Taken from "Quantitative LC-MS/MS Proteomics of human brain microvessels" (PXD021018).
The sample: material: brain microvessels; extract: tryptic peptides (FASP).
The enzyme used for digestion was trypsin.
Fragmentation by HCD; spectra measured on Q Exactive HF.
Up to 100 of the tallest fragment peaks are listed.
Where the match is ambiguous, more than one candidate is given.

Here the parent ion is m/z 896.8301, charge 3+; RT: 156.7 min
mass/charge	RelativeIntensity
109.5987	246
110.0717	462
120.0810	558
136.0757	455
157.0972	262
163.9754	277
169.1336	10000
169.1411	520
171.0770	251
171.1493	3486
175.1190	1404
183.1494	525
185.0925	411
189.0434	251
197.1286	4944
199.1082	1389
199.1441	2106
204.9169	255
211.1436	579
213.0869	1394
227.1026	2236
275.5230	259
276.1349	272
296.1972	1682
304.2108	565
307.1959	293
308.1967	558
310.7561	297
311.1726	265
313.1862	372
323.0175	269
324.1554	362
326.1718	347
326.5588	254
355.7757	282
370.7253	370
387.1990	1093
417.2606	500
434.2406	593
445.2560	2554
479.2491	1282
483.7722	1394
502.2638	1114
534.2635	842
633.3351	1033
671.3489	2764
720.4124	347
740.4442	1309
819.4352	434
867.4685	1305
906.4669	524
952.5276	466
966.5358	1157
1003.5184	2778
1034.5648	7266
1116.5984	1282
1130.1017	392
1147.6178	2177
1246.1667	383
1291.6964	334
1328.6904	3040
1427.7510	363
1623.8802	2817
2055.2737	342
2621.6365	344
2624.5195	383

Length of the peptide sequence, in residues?
Number of residues: 25.

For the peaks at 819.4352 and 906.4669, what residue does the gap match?
Difference 87.0317, in line with serine (S) (residue mass 87.0320).

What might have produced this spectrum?
VVPVPEPPLHPVVPDLPSSVVFPDR [98%]

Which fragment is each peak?
internal VP-CO 169.13
y19^2+ 1034.56
internal VP 197.13
a2 171.15
y12 1328.69
y15 1623.88
y9 1003.52
internal PEPPLH 671.35
internal PPLH 445.26
internal PE 227.10
y21^2+ 1147.62
b2 199.14
b3 296.20
y1 175.12
internal PD 213.09
internal PE-CO 199.11
y10 1116.60
y9^2+ 502.26
y3 387.20
y5 633.34
y4 534.26
internal PL 211.14
imm F 120.08
internal PPL 308.20
internal PL-CO 183.15
y8 906.47
imm H 110.07
y7 819.44
internal PS 185.09
y13 1427.75
internal PEP 324.16
internal VPE 326.17
internal PS-CO 157.10

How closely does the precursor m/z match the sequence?
Theory gives m/z 896.8302; the error is then -0.1 ppm.

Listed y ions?
y1, y3, y4, y5, y7, y8, y9, y10, y12, y13, y15, y19 and y21.

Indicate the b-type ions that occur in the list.
b2 and b3.